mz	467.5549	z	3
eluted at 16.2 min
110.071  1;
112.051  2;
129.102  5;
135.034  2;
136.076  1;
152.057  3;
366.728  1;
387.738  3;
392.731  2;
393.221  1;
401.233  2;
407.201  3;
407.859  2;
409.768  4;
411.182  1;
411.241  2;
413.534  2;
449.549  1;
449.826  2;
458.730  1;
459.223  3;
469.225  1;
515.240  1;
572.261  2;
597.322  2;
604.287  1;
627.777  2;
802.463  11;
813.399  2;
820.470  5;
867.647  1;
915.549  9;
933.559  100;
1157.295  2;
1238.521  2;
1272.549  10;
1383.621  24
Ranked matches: {"KENSESEKRMY": "90%"}
Intensity explained: 13% | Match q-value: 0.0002 | Measured neutral mass: 1399.643 Da | Order taken from the database: S6-E7, R9-Y11
Ions assigned: immonium Y = 136.08; y6²⁺ = 407.20; b4 = 459.22; y3 = 469.23; y8²⁺ = 515.24; y9²⁺ = 572.26; y4 = 597.32; y10-H2O²⁺ = 627.78; y6 = 813.40; y10 = 1272.55

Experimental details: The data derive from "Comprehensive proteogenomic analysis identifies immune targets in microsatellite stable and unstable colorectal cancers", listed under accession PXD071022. The sample was sourced from Homo sapiens. Conditions of this sample: material: primary tumor tissue (colon); clinical group: colorectal signet ring cell carcinoma; extract: HLA class I peptides (W6/32 immunoprecipitation). Which protease was used? None; the peptides were measured undigested. Data were collected on Orbitrap Ascend.